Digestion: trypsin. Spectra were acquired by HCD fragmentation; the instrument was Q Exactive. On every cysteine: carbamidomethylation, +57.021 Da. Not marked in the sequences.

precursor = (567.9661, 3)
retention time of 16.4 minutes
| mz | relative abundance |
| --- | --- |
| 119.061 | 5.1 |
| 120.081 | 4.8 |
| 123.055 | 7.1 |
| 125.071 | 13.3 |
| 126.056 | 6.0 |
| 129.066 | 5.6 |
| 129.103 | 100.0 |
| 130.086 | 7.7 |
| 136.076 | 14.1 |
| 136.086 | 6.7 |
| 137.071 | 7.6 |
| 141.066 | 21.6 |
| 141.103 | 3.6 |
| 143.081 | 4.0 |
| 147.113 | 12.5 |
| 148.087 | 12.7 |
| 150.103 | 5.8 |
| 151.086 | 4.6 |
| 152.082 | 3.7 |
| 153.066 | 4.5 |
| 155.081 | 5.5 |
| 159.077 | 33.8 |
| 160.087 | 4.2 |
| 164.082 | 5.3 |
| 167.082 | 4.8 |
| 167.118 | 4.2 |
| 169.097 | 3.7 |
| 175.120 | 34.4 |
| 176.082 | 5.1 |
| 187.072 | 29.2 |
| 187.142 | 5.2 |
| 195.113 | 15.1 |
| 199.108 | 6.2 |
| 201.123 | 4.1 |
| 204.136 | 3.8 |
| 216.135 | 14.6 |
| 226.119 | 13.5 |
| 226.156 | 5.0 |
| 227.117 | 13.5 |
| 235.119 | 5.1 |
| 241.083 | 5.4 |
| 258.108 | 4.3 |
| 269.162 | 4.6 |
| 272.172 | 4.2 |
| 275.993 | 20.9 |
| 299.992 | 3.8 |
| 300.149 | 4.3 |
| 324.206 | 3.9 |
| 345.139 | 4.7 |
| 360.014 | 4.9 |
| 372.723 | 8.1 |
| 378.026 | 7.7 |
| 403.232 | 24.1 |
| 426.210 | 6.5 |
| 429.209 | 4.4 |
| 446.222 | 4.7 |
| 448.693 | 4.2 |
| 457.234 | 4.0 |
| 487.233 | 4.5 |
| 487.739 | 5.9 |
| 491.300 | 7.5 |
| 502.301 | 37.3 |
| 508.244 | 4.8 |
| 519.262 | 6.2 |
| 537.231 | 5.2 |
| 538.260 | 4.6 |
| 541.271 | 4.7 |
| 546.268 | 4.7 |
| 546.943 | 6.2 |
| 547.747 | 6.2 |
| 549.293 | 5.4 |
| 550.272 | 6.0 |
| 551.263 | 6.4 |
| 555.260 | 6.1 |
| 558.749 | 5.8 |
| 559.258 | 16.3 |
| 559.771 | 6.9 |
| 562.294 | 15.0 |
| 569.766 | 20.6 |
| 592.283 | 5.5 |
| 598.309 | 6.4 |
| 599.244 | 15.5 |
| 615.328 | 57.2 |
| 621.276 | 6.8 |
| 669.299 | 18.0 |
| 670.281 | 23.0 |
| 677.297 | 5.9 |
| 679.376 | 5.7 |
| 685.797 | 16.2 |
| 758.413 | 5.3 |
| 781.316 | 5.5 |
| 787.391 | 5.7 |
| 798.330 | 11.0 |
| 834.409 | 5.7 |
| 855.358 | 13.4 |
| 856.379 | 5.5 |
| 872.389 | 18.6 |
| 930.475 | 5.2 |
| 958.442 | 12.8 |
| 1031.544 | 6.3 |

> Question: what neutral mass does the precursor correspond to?
Subtract 1.00728 from the m/z and multiply the result by 3: 1700.876 Da.

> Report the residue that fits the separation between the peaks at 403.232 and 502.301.
The gap equals 99.069 and corresponds to valine (V), which has a residue mass of 99.068.

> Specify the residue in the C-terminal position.
Arginine, symbol R.

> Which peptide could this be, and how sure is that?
{"GEASKPTTADNKVIDR": "99%"}

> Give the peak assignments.
ion	m/z
a2	159.077
y1	175.120
b2	187.072
b3	258.108
b4	345.139
y6++	372.723
y3	403.232
internal ADNK	429.209
y4	502.301
precursor-NH3+++	562.294
b12-NH3++	592.283
y11++	615.328
y12++	679.376
y14++	758.413
b10	958.442
y9	1031.544

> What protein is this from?
Microtubule-associated protein 6 (MAP6, Q96JE9, Homo sapiens), residues 342 to 357.